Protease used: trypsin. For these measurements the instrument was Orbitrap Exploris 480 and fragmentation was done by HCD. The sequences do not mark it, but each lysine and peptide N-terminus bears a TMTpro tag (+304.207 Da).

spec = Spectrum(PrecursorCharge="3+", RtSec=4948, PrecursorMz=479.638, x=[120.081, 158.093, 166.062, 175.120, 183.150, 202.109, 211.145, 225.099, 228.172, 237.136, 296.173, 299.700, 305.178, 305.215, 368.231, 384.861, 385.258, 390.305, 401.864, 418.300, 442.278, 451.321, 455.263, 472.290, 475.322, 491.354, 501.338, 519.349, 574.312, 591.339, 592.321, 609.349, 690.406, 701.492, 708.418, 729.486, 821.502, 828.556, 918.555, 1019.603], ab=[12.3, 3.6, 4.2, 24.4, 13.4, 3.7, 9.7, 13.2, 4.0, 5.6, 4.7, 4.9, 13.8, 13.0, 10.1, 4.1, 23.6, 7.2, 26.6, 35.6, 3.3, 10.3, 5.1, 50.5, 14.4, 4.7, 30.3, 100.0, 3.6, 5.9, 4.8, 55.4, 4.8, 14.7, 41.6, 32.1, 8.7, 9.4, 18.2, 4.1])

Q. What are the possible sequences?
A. LTPIVHSPLR (0.99)

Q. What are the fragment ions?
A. 175.120 y1 | 385.258 y3 | 472.290 y4 | 609.349 y5 | 305.178 y5 2+ | 708.418 y6 | 821.502 y7 | 918.555 y8 | 1019.603 y9 | 418.300 b1 | 519.349 b2 | 729.486 b4 | 828.556 b5 | 158.093 y1-NH3 | 368.231 y3-NH3 | 455.263 y4-NH3 | 591.339 y5-H2O | 592.321 y5-NH3 | 296.173 y5-H2O 2+ | 690.406 y6-H2O | 501.338 b2-H2O | 390.305 a1 | 491.354 a2 | 701.492 a4 | 183.150 int(PI-CO) | 211.145 int(PI) | 225.099 int(HS) | 237.136 int(VH) | 305.215 cleaved tag